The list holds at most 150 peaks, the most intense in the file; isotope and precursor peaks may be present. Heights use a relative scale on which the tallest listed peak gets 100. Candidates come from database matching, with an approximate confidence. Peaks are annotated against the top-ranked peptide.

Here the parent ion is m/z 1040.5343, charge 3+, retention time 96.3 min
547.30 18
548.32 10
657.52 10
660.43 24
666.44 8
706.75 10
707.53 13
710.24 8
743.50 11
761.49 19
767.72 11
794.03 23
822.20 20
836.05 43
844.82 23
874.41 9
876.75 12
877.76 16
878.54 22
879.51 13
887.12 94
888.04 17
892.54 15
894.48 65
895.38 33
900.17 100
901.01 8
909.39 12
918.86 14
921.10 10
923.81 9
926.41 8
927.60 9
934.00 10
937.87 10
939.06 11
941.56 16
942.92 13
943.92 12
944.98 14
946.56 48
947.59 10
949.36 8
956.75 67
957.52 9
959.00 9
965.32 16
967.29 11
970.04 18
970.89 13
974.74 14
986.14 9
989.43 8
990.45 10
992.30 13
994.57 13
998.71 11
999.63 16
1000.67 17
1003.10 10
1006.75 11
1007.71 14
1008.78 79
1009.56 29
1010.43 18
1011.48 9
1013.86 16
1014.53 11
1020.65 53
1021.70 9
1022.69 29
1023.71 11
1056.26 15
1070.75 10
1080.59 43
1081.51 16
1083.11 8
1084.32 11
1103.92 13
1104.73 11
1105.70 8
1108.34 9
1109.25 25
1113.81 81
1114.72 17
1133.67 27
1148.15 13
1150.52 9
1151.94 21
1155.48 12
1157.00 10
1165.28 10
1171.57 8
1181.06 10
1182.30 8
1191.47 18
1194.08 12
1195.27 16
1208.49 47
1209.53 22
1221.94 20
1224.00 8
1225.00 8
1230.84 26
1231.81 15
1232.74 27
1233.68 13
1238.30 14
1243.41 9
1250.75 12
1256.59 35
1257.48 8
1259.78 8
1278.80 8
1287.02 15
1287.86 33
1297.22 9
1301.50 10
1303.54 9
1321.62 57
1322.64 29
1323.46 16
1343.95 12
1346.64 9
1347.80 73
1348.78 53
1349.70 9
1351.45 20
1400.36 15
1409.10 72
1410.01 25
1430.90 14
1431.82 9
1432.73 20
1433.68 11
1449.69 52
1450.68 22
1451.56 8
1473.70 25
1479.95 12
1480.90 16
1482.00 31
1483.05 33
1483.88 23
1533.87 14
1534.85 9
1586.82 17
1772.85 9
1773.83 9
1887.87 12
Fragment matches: 547.30 y4; 660.43 b3 or y5; 743.50 b4-H2O or y18(3+); 761.49 b4; 794.03 y13(2+); 836.05 b11(2+); 887.12 y14(2+); 892.54 b5; 894.48 y7; 895.38 y7 isotope; 900.17 b12(2+); 956.75 b13(2+); 1020.65 b6 or b14(2+); 1056.26 b15(2+); 1080.59 y9; 1081.51 y9 isotope; 1113.81 b16(2+); 1133.67 b7; 1208.49 y10; 1209.53 y10 isotope; 1230.84 b18(2+) or y20(2+); 1232.74 b8; 1233.68 b8 isotope; 1321.62 y11; 1322.64 y11 isotope; 1343.95 y22(2+); 1347.80 b9; 1348.78 b9 isotope; 1351.45 b20(2+); 1409.10 b21(2+); 1449.69 y12; 1450.68 y12 isotope; 1533.87 b10; 1534.85 b10 isotope; 1586.82 y13; 1772.85 y14; 1773.83 y14 isotope; 1887.87 y15
Suggested sequence: (tmtpro)-ELLTMQLVDWHQLQADSFIQDER [99%]
Elemental formula: C132[13C]7H216N34[15N]2O43S
Error: +3.0 ppm
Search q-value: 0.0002
Measured neutral mass: 3118.581 Da

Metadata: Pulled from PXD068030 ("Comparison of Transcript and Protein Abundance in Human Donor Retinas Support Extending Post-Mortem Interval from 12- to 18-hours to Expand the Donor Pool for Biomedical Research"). Species: Homo sapiens. Sample conditions: material: retina (macular punch inferior to fovea); mixed in multiplex: post-mortem interval 12 h and 18 h, 7 donors; fraction: high pH fraction 29% acetonitrile. The protease here was trypsin. Tandem mass spectra were obtained on Orbitrap Eclipse by means of CID fragmentation. Fragments were measured at unit resolution, so match them within 0.5 m/z.